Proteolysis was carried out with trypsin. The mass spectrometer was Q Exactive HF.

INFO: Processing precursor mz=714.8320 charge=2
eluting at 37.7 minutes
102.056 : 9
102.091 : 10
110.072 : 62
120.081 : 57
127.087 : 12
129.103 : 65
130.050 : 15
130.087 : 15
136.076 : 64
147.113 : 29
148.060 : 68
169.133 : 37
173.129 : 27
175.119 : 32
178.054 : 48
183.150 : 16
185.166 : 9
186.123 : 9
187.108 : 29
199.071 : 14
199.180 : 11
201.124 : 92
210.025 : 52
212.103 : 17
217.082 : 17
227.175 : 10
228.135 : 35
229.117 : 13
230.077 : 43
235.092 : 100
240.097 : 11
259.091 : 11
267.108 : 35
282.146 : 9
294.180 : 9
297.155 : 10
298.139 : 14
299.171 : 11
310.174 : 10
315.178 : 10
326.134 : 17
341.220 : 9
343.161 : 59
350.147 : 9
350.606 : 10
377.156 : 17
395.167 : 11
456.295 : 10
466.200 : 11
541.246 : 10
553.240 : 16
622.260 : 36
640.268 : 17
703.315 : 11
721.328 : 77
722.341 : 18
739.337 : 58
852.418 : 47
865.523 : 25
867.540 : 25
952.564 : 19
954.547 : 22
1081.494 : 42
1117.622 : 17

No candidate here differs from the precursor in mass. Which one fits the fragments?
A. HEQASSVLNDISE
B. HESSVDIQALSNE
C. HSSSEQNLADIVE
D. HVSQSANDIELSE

Answer: A

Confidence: 0.99
Peak assignments:
235.092	y2
721.328	b7-H2O
148.060	y1
110.072	Imm-H
343.161	internal LND
739.337	b7
852.418	b8
1081.494	b10
622.260	b6-H2O
267.108	b2
217.082	y2-H2O
640.268	b6
377.156	b3-H2O
553.240	b5
130.050	y1-H2O
395.167	b3
466.200	b4
541.246	b10 2+
102.056	Imm-E